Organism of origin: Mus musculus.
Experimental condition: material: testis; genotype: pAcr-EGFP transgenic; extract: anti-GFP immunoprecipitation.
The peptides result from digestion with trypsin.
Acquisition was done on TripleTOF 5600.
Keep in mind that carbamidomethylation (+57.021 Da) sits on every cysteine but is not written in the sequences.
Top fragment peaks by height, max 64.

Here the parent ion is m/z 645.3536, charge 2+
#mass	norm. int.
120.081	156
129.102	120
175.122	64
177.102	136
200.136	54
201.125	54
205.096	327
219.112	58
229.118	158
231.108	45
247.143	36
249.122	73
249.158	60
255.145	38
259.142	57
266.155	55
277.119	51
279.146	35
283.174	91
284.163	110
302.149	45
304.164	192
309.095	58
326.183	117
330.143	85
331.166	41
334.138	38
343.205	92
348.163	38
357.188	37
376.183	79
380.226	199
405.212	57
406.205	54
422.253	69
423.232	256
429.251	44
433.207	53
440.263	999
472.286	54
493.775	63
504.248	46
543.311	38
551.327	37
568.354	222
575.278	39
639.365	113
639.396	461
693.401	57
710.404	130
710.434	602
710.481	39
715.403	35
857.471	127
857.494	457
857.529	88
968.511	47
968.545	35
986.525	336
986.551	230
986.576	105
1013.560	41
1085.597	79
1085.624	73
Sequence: GFVEFAAKPPAR
Chance of being right: 0.99
Also possible: none
Elemental formula: C61H92N16O15
Precursor mass error: -0.1 ppm
Share of listed intensity explained: 67%
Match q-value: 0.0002
Source protein: Paraspeckle component 1 (Pspc1, Q8R326)
Location: 198-209
Species: Mus musculus
Observed mass: 1288.693 Da
Order not fixed by the main ion series: G1-F2, P10-A11
Identified fragments:
ion	m/z
imm F	120.081
y(1)+	175.122
a(2)+	177.102
b(2)+	205.096
int. FA	219.112
int. VE	229.118
int. FV	247.143
int. EF-CO	249.122
int. EF	277.119
b(3)+	304.164
y(3)-NH3+	326.183
y(3)+	343.205
int. FVE	376.183
a(4)+	405.212
y(4)-H2O+	422.253
y(4)-NH3+	423.232
y(8)++	429.251
b(4)+	433.207
y(4)+	440.263
y(9)++	493.775
y(10)++	543.311
y(5)-NH3+	551.327
y(5)+	568.354
y(6)+	639.396
y(7)-NH3+	693.401
y(7)+	710.434
y(8)+	857.494
y(9)-H2O+	968.545
y(9)+	986.551
y(10)+	1085.597